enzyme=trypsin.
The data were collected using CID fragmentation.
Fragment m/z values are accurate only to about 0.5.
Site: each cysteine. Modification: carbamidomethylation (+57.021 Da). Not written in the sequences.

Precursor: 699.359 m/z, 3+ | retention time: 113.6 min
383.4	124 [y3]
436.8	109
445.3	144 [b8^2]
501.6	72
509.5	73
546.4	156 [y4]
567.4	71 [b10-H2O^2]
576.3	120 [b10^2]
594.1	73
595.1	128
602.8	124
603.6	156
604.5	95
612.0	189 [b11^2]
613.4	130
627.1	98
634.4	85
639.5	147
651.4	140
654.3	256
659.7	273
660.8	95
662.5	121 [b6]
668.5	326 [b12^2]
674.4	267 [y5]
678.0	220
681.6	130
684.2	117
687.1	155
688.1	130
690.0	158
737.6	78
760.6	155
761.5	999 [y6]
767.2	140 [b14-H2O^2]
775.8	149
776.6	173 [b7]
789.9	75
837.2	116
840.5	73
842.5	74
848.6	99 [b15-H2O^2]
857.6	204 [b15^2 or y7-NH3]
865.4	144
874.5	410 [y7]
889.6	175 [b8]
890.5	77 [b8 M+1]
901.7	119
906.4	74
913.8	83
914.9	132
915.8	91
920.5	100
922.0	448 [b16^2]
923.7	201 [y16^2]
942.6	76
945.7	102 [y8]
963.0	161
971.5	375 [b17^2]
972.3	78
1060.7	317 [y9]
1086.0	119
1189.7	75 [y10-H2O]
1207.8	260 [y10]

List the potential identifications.
NK(+8)PEGQNIFDALSQYEVK(+8)
Match confidence: 0.99
Alternative assignments: none close

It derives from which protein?
MutT/nudix family protein (NWMN_1571, A0A0H3KGZ4), residues 31 to 48.